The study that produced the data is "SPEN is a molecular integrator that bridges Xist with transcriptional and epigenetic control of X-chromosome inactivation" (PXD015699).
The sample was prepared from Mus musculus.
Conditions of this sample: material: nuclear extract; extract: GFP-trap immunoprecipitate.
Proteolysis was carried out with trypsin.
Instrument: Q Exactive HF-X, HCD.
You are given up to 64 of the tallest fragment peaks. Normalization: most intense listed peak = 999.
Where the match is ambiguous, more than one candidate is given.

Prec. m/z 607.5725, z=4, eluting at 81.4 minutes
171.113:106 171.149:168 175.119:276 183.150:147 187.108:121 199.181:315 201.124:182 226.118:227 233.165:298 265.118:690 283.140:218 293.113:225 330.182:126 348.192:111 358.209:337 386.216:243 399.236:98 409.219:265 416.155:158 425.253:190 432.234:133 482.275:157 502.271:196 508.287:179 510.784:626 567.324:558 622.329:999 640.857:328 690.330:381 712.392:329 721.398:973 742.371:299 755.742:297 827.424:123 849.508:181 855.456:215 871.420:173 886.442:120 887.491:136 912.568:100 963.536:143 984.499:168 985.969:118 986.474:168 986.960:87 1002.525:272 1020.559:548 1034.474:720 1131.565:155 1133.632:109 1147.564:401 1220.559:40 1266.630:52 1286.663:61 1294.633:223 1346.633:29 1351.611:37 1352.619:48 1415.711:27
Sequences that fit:
  YEDLRLEDLFIGNKVNVFSR	99%
PTMs: none; Calculated monoisotopic mass: 2426.2594 Da; Matched intensity: 58%; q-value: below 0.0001; Protein match: Nucleoside diphosphate kinase homolog 7 (Nme7, Q9QXL8); Position in protein: 71-90
Interpreted peaks: 175.119 = y1, 409.219 = y3, 508.287 = y4, 622.329 = y5, 721.398 = y6, 425.253 = y7(2+), 963.536 = y8, 482.275 = y8(2+), 1020.559 = y9, 510.784 = y9(2+), 1133.632 = y10, 567.324 = y10(2+), 640.857 = y11(2+), 712.392 = y18(3+), 293.113 = b2, 1034.474 = b8, 1147.564 = b9, 1294.633 = b10, 502.271 = y9-NH3(2+), 265.118 = a2, 1266.630 = a10, 171.113 = int IG, 399.236 = int RLE